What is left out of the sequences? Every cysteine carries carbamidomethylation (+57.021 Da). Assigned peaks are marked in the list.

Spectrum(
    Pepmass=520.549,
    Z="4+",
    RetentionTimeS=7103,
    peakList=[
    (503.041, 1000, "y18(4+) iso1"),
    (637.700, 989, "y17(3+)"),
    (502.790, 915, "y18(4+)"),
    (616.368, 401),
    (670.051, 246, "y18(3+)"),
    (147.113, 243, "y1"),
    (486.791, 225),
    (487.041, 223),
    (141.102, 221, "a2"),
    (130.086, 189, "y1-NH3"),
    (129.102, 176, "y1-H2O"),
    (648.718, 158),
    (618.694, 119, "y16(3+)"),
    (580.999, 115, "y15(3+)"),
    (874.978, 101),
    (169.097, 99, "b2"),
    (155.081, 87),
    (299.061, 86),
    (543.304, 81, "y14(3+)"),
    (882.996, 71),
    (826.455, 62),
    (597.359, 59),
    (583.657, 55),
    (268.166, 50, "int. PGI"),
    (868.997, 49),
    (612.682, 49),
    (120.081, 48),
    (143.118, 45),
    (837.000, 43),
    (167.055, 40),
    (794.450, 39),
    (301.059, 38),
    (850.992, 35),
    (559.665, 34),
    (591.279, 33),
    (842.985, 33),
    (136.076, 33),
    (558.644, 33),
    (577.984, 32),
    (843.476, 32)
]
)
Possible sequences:
  APGIIPRISVREPM[Oxidation]QTGIK	0.90
Modifications: oxidation on M14
Elemental formula: C91H159N27O26S
Explained intensity: 67%
Cleavages seen: 6 of 18
Source protein: ATP synthase F(1) complex subunit alpha, mitochondrial (ATP5F1A, P25705)
Residues: 176-194
Organism: Homo sapiens
Precursor neutral mass: 2078.167 Da
Stretches of unproven order: P6-I18

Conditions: The origin of the sample is Homo sapiens. The sample: method: Q Exactive, LC-MS/MS. Protease: trypsin. Method used for fragmentation: HCD.